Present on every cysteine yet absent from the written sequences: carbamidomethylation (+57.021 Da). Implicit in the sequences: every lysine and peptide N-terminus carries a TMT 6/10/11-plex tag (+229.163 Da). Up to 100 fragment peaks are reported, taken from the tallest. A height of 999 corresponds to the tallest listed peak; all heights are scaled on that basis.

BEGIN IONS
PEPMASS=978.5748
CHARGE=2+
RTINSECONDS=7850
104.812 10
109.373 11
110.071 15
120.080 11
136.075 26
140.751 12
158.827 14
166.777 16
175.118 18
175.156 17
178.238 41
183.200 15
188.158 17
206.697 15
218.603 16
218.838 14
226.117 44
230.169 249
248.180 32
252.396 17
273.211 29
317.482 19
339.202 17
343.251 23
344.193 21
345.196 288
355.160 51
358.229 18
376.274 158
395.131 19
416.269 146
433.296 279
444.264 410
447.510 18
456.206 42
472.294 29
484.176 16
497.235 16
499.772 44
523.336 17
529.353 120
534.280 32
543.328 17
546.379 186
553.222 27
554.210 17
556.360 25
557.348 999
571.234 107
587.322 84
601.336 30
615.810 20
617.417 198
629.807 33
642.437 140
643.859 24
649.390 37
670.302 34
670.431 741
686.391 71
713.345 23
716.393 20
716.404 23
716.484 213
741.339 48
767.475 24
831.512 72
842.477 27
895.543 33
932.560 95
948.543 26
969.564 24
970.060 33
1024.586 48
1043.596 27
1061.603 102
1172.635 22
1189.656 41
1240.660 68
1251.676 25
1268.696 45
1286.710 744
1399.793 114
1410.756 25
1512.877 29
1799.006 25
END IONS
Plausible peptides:
* DVLLPQETDVALGK - 99%
Modified residues: only the fixed ones
Elemental formula: C82[13C]8H152N18[15N]2O27
Calculated mass: 1955.1345 Da
Cleavages seen: 13 of 13
Protein: Microtubule-associated protein (MAP4, A0ABI8AQJ9)
Neutral mass: 1955.135 Da
Residues whose order the peaks leave open: none
Peaks accounted for: b3 (557.348) | y10 (1286.710) | b4 (670.431) | b2 (444.264) | b1 (345.196) | y2 (433.296) | tag ion (230.169) | y5 (716.484) | y4 (617.417) | y3 (546.379) | y1 (376.274) | a2 (416.269) | a4 (642.437) | a3 (529.353) | y11 (1399.793) | internal-PQETD (571.234) | y8 (1061.603) | y7 (932.560) | y6 (831.512) | b9 (1240.660) | internal-PQE (355.160) | b7 (1024.586) | y10-H2O (1268.696) | internal-PQ (226.117) | internal-PQET (456.206) | y9 (1189.656) | internal-PQETDV (670.302) | b6 (895.543) | p-NH3(2+) (970.060) | y12 (1512.877) | y8-H2O (1043.596) | b11 (1410.756) | y10(2+) (643.859) | p-H2O(2+) (969.564) | y9-NH3 (1172.635) | internal-LPQ (339.202)

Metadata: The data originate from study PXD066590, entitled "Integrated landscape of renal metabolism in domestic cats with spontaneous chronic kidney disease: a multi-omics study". The analysed material came from Felis catus. Sample conditions: material: kidney cortex. Proteolysis: trypsin. Note that the instrument was Orbitrap Fusion Lumos.